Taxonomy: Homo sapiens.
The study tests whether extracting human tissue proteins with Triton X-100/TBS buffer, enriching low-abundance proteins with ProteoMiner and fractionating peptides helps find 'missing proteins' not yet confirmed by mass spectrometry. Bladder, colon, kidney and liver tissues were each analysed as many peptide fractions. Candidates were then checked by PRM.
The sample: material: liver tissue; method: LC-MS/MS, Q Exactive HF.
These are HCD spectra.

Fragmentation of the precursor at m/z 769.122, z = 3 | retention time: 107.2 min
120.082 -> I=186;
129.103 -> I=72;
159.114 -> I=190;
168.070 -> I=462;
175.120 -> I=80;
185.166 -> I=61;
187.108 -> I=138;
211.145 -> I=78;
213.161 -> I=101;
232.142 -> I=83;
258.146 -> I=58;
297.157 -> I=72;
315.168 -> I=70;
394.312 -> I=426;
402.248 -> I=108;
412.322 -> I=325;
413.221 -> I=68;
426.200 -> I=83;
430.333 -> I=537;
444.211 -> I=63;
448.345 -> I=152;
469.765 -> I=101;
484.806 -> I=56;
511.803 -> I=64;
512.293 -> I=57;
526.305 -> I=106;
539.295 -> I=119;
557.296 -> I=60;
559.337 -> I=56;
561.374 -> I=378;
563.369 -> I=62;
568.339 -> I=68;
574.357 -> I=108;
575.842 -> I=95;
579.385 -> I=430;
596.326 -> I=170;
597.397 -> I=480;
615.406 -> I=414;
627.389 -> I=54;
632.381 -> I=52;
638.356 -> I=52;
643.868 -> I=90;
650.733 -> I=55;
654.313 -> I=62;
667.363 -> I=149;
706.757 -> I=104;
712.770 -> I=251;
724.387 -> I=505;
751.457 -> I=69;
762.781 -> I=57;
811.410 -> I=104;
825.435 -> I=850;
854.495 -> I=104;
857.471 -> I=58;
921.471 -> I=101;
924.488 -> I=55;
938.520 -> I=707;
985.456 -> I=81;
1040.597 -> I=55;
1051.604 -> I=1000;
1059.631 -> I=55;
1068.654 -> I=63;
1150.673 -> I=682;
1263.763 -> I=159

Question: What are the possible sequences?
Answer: KRRKSVTGEIVLITGAGHGIGR
ID confidence: 99%

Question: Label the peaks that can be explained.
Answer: {"175.120": "y1", "232.142": "y2", "402.248": "y4", "596.326": "y6", "667.363": "y7", "724.387": "y8", "825.435": "y9", "413.221": "y9 2+", "938.520": "y10", "469.765": "y10 2+", "1051.604": "y11", "526.305": "y11 2+", "1150.673": "y12", "575.842": "y12 2+", "1263.763": "y13", "632.381": "y13 2+", "159.114": "internal-SV-CO", "185.166": "internal-IV-CO", "187.108": "internal-SV", "213.161": "internal-IV", "258.146": "internal-VTG"}

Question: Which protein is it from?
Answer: Estradiol 17-beta-dehydrogenase 11 (HSD17B11, Q8NBQ5), residues 29 to 50.